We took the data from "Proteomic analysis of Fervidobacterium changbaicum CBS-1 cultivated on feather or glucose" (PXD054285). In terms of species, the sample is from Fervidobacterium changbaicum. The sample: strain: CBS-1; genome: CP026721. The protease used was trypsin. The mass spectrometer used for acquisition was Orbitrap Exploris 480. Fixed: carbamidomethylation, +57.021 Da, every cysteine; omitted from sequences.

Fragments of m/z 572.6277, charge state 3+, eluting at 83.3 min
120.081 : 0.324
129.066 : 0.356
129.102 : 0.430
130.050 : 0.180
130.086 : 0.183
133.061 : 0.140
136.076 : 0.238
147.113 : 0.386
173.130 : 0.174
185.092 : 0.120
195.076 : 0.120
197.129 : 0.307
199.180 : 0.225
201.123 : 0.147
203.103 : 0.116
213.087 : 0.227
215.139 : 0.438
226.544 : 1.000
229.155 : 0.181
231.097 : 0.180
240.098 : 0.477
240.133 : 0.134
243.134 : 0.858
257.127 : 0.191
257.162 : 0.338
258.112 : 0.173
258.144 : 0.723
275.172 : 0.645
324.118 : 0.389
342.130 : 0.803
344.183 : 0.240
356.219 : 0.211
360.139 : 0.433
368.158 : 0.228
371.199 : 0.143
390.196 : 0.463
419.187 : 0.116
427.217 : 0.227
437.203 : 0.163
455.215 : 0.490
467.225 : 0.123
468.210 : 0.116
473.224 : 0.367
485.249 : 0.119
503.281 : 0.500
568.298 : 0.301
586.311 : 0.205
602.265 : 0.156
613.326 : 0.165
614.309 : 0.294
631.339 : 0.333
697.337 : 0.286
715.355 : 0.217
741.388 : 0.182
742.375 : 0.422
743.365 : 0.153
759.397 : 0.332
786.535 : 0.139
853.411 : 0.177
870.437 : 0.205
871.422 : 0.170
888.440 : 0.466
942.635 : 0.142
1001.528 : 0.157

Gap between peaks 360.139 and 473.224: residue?
The gap comes to 113.085. The residue that fits is leucine or isoleucine (L/I), residue mass 113.084.

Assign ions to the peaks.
{"y1-H2O": 129.102, "y1-NH3": 130.086, "y1": 147.113, "a2": 203.103, "b2-H2O": 213.087, "internal EL-CO": 215.139, "b2": 231.097, "internal EL": 243.134, "y2-H2O": 257.162, "y2-NH3": 258.144, "y2": 275.172, "b3-H2O": 342.130, "internal TEL": 344.183, "internal ELL": 356.219, "b3": 360.139, "y6-H2O 2+": 371.199, "y3": 390.196, "b4-H2O": 455.215, "b4": 473.224, "y4": 503.281, "b5-H2O": 568.298, "b5": 586.311, "y5-H2O": 613.326, "y5-NH3": 614.309, "y5": 631.339, "b6-H2O": 697.337, "b6": 715.355, "y6-H2O": 741.388, "y6-NH3": 742.375, "y6": 759.397, "y7-H2O": 870.437, "y7-NH3": 871.422, "y7": 888.440, "y8": 1001.528}

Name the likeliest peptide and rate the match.
ETELLEIEQQLDQK
Est. probability: 99%

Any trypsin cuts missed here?
None present.

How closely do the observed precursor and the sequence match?
The theoretical m/z is 572.6281, which gives an error of -0.7 ppm.